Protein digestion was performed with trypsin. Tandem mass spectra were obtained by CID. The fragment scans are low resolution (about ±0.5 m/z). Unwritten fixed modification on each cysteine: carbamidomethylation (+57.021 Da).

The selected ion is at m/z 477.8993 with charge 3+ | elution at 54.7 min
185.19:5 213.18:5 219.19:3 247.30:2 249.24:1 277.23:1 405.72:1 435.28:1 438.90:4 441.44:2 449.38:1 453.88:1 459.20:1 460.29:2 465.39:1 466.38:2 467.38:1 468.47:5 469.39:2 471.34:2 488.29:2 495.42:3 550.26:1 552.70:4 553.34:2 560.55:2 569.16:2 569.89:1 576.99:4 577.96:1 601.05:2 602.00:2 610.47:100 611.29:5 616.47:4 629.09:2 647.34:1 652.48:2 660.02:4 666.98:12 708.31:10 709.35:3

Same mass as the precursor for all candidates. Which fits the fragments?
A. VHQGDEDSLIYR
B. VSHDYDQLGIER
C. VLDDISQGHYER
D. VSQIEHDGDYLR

Best fit: C
Matched ions (b and y): 2 for A, 4 for B, 8 for C and 2 for D.

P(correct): 99%
Assignments: a2 (185.19), b2 (213.18), y7++ (438.90), y8++ (495.42), y9++ (552.70), y10++ (610.47), y11++ (666.98)